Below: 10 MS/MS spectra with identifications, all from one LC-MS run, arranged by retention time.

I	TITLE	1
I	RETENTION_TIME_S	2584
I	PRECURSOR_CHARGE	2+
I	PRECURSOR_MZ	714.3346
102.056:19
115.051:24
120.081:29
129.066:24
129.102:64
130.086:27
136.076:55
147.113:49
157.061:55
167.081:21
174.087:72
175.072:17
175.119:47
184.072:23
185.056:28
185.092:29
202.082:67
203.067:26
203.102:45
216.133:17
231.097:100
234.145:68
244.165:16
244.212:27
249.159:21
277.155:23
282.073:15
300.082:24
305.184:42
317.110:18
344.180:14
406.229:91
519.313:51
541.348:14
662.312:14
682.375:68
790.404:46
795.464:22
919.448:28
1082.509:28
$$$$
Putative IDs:
1. NSDDSNLYLTASK - 99%
Ion assignments: {"129.102": "y1-H2O", "130.086": "y1-NH3", "136.076": "Y immonium", "147.113": "y1", "174.087": "a2", "175.072": "internal-SD-CO", "184.072": "b2-H2O", "185.056": "b2-NH3", "202.082": "b2", "203.067": "internal-SD", "216.133": "y2-H2O", "234.145": "y2", "249.159": "internal-LY-CO", "277.155": "internal-LY", "300.082": "b3-NH3", "305.184": "y3", "317.110": "b3", "406.229": "y4", "519.313": "y5", "682.375": "y6", "795.464": "y7"}

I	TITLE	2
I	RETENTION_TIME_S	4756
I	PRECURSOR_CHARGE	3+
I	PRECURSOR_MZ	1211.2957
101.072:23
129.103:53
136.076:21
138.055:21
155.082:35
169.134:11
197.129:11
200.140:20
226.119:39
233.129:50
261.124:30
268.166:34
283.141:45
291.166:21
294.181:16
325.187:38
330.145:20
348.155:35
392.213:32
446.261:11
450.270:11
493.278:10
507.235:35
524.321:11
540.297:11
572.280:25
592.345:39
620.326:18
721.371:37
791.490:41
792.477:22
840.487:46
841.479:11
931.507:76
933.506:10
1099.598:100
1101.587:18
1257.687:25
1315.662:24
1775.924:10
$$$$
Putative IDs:
1. AKPVAPQVPSPGGAPGQGPYPYSLSEPAPLTLDTSGK - 90%
Ion assignments: {"101.072": "Q immonium", "129.103": "y1-H2O", "136.076": "Y immonium", "155.082": "internal-PG", "169.134": "internal-PV-CO", "197.129": "internal-PV", "200.140": "b2", "226.119": "internal-PQ", "233.129": "internal-PY-CO", "261.124": "internal-PY", "268.166": "internal-PVA", "283.141": "internal-PGQ", "291.166": "y3", "325.187": "internal-PQV", "330.145": "internal-PYS-H2O", "348.155": "internal-PYS", "392.213": "y4", "450.270": "b5-NH3", "493.278": "internal-PVAPQ", "507.235": "y5", "592.345": "internal-PVAPQV", "620.326": "y6", "721.371": "y7", "791.490": "b8", "931.507": "y9", "1099.598": "y11", "1257.687": "b14", "1315.662": "y13", "1775.924": "y17"}

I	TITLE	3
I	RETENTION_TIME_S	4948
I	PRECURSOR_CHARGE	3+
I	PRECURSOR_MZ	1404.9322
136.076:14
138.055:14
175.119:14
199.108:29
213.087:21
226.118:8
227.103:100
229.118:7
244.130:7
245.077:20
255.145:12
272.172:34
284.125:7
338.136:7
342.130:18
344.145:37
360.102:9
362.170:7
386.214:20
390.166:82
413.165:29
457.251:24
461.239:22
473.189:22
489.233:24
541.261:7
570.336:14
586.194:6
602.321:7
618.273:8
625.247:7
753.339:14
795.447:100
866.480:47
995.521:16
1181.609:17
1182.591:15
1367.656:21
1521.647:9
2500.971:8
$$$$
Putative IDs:
1. LDDEPEYVPDPDAEKPEDWDEDMDGEWEAPQIANPR - 90%
Ion assignments: {"136.076": "Y immonium", "175.119": "y1", "199.108": "internal-EP-CO", "213.087": "internal-PD", "226.118": "internal-PQ", "227.103": "internal-EP", "229.118": "b2", "245.077": "internal-DE", "255.145": "y2-NH3", "272.172": "y2", "284.125": "internal-PDA", "342.130": "internal-DEP", "344.145": "b3", "360.102": "internal-DDE", "386.214": "y3", "390.166": "internal-PEY", "413.165": "internal-PDAE", "457.251": "y4", "473.189": "b4", "489.233": "internal-PEYV", "541.261": "internal-PDAEK", "570.336": "y5", "625.247": "internal-PDPDAE", "795.447": "y7", "866.480": "y8", "995.521": "y9", "1181.609": "y10", "1367.656": "y12"}

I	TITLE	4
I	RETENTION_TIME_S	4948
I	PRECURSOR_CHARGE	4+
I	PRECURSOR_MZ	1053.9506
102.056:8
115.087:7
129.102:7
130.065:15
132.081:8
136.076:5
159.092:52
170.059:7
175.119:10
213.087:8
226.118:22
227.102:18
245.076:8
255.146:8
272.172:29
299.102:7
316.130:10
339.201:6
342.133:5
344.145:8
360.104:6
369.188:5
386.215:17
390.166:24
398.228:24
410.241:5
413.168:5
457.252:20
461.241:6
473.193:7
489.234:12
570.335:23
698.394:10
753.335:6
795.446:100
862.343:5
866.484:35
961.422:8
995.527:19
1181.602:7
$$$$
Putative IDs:
1. LDDEPEYVPDPDAEKPEDWDEDMDGEWEAPQIANPR - 90%
Ion assignments: {"102.056": "E immonium", "136.076": "Y immonium", "159.092": "W immonium", "175.119": "y1", "213.087": "internal-PD", "226.118": "internal-PQ", "227.102": "internal-EP", "245.076": "internal-DE", "255.146": "y2-NH3", "272.172": "y2", "316.130": "internal-EW", "339.201": "internal-PQI", "342.133": "internal-DEP", "344.145": "b3", "360.104": "internal-DDE", "369.188": "y3-NH3", "386.215": "y3", "390.166": "internal-PEY", "398.228": "y7 2+", "410.241": "internal-APQI", "413.168": "internal-PDAE", "457.252": "y4", "489.234": "internal-PEYV", "570.335": "y5", "698.394": "y6", "795.446": "y7", "862.343": "b7", "866.484": "y8", "961.422": "b8", "995.527": "y9", "1181.602": "y10"}

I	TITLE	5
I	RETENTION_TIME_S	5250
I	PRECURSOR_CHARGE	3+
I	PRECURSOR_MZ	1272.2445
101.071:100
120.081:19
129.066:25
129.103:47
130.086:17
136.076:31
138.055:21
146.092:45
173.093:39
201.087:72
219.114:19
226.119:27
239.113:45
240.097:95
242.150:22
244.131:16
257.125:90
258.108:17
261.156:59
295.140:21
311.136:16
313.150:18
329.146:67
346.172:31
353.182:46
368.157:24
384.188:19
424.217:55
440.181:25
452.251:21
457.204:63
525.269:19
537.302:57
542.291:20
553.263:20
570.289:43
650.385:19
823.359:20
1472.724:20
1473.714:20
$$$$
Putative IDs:
1. AEQQLVDC[+57.0215]AQDFNNHGC[+57.0215]QGGLPSQAFEYILYNK - 90%
Ion assignments: {"101.071": "Q immonium", "120.081": "F immonium", "129.103": "y1-H2O", "130.086": "y1-NH3", "136.076": "Y immonium", "173.093": "a2", "201.087": "b2", "219.114": "internal-AF", "240.097": "internal-EQ-H2O", "242.150": "internal-QL", "244.131": "y2-NH3", "257.125": "internal-QQ", "258.108": "internal-EQ", "261.156": "y2", "295.140": "internal-PSQ-H2O", "311.136": "b3-H2O", "313.150": "internal-PSQ", "329.146": "b3", "384.188": "internal-PSQA", "424.217": "y3", "440.181": "b4-NH3", "457.204": "b4", "537.302": "y4", "542.291": "a5", "553.263": "b5-NH3", "570.289": "b5", "650.385": "y5"}

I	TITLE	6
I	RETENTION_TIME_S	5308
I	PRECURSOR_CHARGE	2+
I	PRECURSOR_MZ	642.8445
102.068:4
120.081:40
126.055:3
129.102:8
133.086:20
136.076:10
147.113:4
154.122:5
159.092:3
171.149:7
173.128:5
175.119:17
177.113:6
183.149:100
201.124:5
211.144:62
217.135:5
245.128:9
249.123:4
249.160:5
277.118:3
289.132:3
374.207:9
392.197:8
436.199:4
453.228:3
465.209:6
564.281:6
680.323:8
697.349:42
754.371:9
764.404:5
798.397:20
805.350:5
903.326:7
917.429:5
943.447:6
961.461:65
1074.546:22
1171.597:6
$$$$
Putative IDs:
1. IPIYTPFFMR - 99%
Ion assignments: {"120.081": "F immonium", "136.076": "Y immonium", "175.119": "y1", "183.149": "a2", "211.144": "b2", "217.135": "internal-PF-CO", "245.128": "internal-PF", "289.132": "y2-NH3", "374.207": "internal-PIY", "392.197": "internal-PFF", "436.199": "y3-NH3", "453.228": "y3", "680.323": "y5-NH3", "697.349": "y5", "798.397": "y6", "943.447": "y7-H2O", "961.461": "y7", "1074.546": "y8", "1171.597": "y9"}

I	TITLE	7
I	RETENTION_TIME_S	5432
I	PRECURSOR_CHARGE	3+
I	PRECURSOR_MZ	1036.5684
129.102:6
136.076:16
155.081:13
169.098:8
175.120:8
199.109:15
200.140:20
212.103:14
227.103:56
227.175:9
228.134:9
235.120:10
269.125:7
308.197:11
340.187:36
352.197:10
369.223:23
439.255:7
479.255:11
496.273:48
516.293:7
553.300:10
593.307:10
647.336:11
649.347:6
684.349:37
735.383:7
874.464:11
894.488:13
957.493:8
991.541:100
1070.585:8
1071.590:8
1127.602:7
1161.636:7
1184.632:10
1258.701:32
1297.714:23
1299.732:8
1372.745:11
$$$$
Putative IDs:
1. NLPAPHIMPGVGLPELVNPGLPPLPSMPPR - 90%
Ion assignments: {"155.081": "internal-PG", "169.098": "internal-PA", "175.120": "y1", "199.109": "internal-PE-CO", "200.140": "a2", "212.103": "internal-NP", "227.103": "internal-PE", "228.134": "b2", "235.120": "internal-PH", "269.125": "internal-NPG", "308.197": "internal-LPP", "340.187": "internal-LPE", "352.197": "y3-NH3", "369.223": "y3", "439.255": "internal-PELV", "496.273": "y9 2+", "516.293": "internal-PAPHI", "553.300": "internal-PELVN", "647.336": "internal-PAPHIM", "684.349": "y6", "874.464": "b8", "894.488": "y8", "991.541": "y9", "1127.602": "b11", "1161.636": "y11", "1184.632": "b12", "1258.701": "y12", "1297.714": "b13", "1372.745": "y13"}

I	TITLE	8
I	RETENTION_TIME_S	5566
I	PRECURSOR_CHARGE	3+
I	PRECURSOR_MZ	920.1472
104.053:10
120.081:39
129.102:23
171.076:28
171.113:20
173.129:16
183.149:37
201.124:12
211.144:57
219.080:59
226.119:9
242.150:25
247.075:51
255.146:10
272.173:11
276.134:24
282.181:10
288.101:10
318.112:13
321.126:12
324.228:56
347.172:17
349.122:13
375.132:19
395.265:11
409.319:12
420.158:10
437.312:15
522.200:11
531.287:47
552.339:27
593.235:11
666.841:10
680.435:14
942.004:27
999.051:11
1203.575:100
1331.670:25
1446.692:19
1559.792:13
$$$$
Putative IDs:
1. DMAGFAVALPLLLDKPNAQFDSTAPR - 90%
Ion assignments: {"104.053": "M immonium", "120.081": "F immonium", "171.113": "internal-AV", "183.149": "internal-LP-CO", "211.144": "internal-LP", "219.080": "a2", "242.150": "internal-AVA", "247.075": "b2", "255.146": "y2-NH3", "272.173": "y2", "276.134": "internal-QF", "282.181": "internal-ALP", "318.112": "b3", "324.228": "internal-LPL", "347.172": "internal-AQF", "375.132": "b4", "395.265": "internal-ALPL", "437.312": "internal-LPLL", "522.200": "b5", "531.287": "y5", "552.339": "internal-PLLLD", "593.235": "b6", "680.435": "internal-PLLLDK", "942.004": "y17 2+", "1203.575": "y11", "1331.670": "y12", "1446.692": "y13", "1559.792": "y14"}

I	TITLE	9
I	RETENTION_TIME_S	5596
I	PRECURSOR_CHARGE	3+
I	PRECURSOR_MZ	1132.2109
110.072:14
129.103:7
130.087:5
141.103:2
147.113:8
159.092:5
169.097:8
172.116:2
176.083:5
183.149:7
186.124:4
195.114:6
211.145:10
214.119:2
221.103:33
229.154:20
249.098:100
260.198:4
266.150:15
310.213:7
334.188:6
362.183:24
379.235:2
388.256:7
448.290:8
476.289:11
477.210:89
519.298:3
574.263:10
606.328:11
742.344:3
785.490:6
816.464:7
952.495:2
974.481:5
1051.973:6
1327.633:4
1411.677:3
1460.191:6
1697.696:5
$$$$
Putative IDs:
1. [-17.0265]-QHLDPPAPLPLVIWHGMGDSC[+57.0215]C[+57.0215]NPLSMGAIK - 90%
Ion assignments: {"110.072": "H immonium", "129.103": "y1-H2O", "130.087": "y1-NH3", "141.103": "internal-PA-CO", "147.113": "y1", "159.092": "W immonium", "169.097": "internal-PA", "183.149": "internal-PL-CO", "195.114": "internal-PP", "211.145": "internal-PL", "221.103": "a2", "249.098": "b2", "260.198": "y2", "266.150": "internal-PPA", "310.213": "internal-PLV", "334.188": "a3", "362.183": "b3", "379.235": "internal-PAPL", "388.256": "y4", "476.289": "internal-PPAPL", "477.210": "b4", "519.298": "y5", "574.263": "b5", "606.328": "y6", "742.344": "b7", "816.464": "y8", "952.495": "b9", "1697.696": "y16"}

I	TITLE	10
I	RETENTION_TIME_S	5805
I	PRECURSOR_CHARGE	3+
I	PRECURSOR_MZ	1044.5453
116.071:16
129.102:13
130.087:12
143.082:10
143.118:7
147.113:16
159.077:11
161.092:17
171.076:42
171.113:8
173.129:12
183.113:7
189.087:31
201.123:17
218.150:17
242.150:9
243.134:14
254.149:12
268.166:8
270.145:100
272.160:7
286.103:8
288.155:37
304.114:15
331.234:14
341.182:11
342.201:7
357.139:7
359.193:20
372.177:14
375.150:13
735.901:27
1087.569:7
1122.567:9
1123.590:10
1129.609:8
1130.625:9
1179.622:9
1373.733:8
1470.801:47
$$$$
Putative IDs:
1. STVASTDILATVLEEMPPFPERESSILAK - 90%
Ion assignments: {"129.102": "y1-H2O", "130.087": "y1-NH3", "143.118": "internal-VA-CO", "147.113": "y1", "159.077": "internal-AS", "161.092": "a2", "171.076": "b2-H2O", "171.113": "internal-VA", "189.087": "b2", "201.123": "y2-NH3", "218.150": "y2", "243.134": "internal-LE", "254.149": "internal-TVA-H2O", "270.145": "b3-H2O", "272.160": "internal-TVA", "286.103": "internal-STD-H2O", "288.155": "b3", "304.114": "internal-STD", "331.234": "y3", "341.182": "b4-H2O", "342.201": "internal-DIL", "359.193": "b4", "372.177": "internal-LEE", "375.150": "internal-ASTD", "735.901": "y13 2+", "1373.733": "y12", "1470.801": "y13"}

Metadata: Sample from Homo sapiens. Sample conditions: material: primary macrophages; treatment: uninfected; time: 6 h; extract: phosphopeptide enrichment (iron affinity); method: Q Exactive positive DDA top10 HCD, 110 min gradient. Fragment ions were generated by HCD.